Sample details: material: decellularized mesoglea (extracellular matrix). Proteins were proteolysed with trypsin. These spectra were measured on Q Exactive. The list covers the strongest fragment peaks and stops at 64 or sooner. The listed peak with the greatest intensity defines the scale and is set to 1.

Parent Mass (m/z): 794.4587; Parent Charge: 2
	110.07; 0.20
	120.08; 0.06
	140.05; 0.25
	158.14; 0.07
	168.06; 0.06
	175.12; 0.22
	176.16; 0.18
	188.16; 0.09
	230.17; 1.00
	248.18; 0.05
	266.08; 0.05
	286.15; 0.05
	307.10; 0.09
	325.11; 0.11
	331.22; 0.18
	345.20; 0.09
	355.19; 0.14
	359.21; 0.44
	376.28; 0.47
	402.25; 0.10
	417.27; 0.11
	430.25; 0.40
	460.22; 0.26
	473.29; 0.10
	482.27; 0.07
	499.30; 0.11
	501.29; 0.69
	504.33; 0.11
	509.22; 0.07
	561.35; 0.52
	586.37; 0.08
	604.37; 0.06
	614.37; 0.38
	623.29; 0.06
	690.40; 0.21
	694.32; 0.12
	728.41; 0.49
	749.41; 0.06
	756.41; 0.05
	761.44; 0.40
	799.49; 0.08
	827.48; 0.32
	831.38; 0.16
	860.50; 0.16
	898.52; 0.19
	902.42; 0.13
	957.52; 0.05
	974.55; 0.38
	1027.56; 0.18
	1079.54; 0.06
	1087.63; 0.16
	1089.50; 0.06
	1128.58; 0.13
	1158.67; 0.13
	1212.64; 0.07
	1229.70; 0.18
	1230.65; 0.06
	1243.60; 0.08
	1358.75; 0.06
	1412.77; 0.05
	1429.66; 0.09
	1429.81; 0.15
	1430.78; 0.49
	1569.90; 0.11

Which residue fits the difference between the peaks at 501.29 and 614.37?
The two peaks differ by 113.08; this matches leucine or isoleucine (L/I), residue mass 113.08.

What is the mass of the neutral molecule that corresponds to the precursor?
Computed: 1586.903 Da. Method: (m/z − 1.00728) × 2.

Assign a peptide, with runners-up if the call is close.
1) (tmt)-EAAINVAEGQK(tmt), probability 99%

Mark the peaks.
m/z 230.17: cleaved tag
m/z 501.29: b3
m/z 561.35: y3
m/z 728.41: b5
m/z 376.28: y1
m/z 359.21: b1
m/z 430.25: b2
m/z 761.44: y5
m/z 614.37: b4
m/z 974.55: y7
m/z 827.48: b6
m/z 690.40: y4
m/z 898.52: b7
m/z 1229.70: y10
m/z 1027.56: b8
m/z 331.22: a1
m/z 1087.63: y8
m/z 860.50: y6
m/z 1158.67: y9
m/z 504.33: y2
m/z 473.29: a3
m/z 402.25: a2
m/z 799.49: a6
m/z 586.37: a4
m/z 1212.64: b10
m/z 957.52: y7-17

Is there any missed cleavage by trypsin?
No missed sites.